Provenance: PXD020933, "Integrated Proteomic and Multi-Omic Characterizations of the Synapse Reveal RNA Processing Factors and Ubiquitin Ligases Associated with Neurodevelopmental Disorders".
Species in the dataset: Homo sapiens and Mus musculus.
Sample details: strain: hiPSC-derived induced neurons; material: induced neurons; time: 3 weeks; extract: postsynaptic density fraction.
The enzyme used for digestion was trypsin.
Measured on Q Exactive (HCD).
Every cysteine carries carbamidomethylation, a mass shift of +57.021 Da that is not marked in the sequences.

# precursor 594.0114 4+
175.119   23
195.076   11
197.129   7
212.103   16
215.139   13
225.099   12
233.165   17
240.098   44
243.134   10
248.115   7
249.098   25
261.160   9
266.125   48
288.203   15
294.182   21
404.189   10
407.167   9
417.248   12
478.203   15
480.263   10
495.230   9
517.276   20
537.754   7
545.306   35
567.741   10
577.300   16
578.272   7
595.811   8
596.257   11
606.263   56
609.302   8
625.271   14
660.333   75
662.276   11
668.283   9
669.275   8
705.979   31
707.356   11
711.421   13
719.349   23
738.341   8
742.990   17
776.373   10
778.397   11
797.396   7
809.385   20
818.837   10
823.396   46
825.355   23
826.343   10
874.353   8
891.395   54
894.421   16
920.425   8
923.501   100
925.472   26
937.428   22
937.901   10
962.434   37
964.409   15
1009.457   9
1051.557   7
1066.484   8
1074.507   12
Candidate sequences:
1. [Acetyl]-SQLESHSDQNMHQAEEWFK	90%
Monoisotopic mass: 2372.0128 Da | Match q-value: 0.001 | Taxon: Homo sapiens | Stretches of unproven order: S1-Q2, S7-M11
Peak identities: {"240.10": "b2-H2O", "705.98": "y17(3+)", "825.36": "y13(2+)", "937.43": "y7", "294.18": "y2", "809.39": "y6", "742.99": "b18(3+)", "625.27": "y15(3+)", "1074.51": "y8", "596.26": "y14(3+)", "480.26": "y3", "668.28": "y16(3+)", "609.30": "y4", "738.34": "y5", "874.35": "b15-NH3(2+)", "920.43": "y7-NH3", "537.75": "y8(2+)"}